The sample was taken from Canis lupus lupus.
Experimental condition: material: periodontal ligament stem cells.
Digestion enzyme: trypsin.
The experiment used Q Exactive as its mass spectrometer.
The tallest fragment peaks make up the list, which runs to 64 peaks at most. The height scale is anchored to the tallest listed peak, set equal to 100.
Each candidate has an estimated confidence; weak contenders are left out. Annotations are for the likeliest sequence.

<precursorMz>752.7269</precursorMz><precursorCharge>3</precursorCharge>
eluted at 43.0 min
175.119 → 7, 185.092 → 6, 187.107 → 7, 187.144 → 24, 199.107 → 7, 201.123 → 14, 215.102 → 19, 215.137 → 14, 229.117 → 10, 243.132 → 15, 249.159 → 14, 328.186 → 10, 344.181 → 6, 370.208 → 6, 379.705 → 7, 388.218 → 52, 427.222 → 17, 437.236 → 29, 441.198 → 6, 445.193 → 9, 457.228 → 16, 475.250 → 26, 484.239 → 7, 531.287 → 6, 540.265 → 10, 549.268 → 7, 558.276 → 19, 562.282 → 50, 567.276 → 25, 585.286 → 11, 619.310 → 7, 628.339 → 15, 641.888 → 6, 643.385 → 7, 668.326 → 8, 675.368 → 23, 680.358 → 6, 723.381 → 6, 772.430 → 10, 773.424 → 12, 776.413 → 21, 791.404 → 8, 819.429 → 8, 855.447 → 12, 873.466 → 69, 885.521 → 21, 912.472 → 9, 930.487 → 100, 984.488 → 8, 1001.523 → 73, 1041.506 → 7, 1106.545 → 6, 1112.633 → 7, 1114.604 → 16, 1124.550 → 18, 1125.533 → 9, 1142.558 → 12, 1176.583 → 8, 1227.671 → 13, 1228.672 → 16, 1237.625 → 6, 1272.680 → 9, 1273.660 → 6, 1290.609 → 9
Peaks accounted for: internal PS at 185.092; a2 at 187.107; internal TL-CO at 187.144; internal TP at 199.107; internal SL at 201.123; b2 at 215.102; internal TL at 215.137; internal DI at 229.117; internal IE at 243.132; b3 at 328.186; internal IET at 344.181; y4-H2O at 370.208; y8-H2O++ at 379.705; y4 at 388.218; y9++ at 437.236; b4 at 457.228; y5 at 475.250; internal PSLEG at 484.239; b5-H2O at 540.265; b5 at 558.276; y6 at 562.282; internal PSLEGT at 585.286; y7 at 675.368; y8 at 776.413; b8 at 855.447; y9 at 873.466; y10-H2O at 912.472; y10 at 930.487; b9 at 984.488; y11 at 1001.523; b10 at 1041.506; y12 at 1114.604; b11-H2O at 1124.550; b11 at 1142.558; b12-H2O at 1237.625; y14 at 1272.680
Interpretation: VDIETPSLEGTLAGPTLSSPSGK (confidence 0.99)
Calculated monoisotopic mass: 2255.1533 Da; Explained intensity: 73%; Bonds covered: 16 of 22; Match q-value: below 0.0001; Precursor neutral mass: 2255.159 Da; Stretches of unproven order: V1-D2, P6-L8, P20-K23